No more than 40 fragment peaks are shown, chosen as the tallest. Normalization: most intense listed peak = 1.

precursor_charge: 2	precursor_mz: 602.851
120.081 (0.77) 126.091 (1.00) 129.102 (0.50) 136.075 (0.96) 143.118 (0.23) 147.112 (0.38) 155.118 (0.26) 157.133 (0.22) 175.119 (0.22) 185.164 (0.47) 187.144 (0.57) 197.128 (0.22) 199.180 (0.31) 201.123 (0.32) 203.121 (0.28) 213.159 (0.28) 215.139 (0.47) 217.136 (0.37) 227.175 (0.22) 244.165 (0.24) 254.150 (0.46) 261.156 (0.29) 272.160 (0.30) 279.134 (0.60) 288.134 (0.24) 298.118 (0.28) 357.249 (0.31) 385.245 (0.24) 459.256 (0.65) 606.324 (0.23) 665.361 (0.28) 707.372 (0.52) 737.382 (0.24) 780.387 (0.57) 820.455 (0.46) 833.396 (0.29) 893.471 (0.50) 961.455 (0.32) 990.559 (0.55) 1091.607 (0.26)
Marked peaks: 147.112 is y_1; 261.156 is y_2; 459.256 is y_4; 606.324 is y_5; 707.372 is y_6; 820.455 is y_7; 990.559 is y_9; 1091.607 is y_10; 215.139 is b_2; 272.160 is b_3; 385.245 is b_4; 129.102 is y_1-H2O; 197.128 is b_2-H2O; 254.150 is b_3-H2O; 187.144 is a_2; 244.165 is a_3; 357.249 is a_4; 199.180 is internal-LI-CO; 227.175 is internal-LI; 120.081 is immonium F
Peptide: ITGLITFPTNK - very strong, 99%
Mods: none; Chemical formula: C56H93N13O16; Theoretical neutral mass: 1203.6863 Da; Intensity explained: 50%; Cleavages seen: 9 of 10; Neutral mass: 1203.687 Da

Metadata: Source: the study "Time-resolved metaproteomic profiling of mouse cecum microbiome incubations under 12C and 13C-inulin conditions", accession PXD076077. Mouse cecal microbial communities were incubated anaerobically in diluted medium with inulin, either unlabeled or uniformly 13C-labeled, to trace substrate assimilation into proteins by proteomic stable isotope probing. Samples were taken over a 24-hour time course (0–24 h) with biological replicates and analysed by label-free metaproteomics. Cecal microbial cells incubated anaerobically at 37 °C in 10-fold diluted Gifu medium with 4 g/l inulin or U-13C-inulin; proteins trypsin-digested; label-free DDA LC-MS/MS on Orbitrap Fusion. Proteins were cut into peptides with trypsin. Instrument: Orbitrap Fusion; fragmentation: HCD.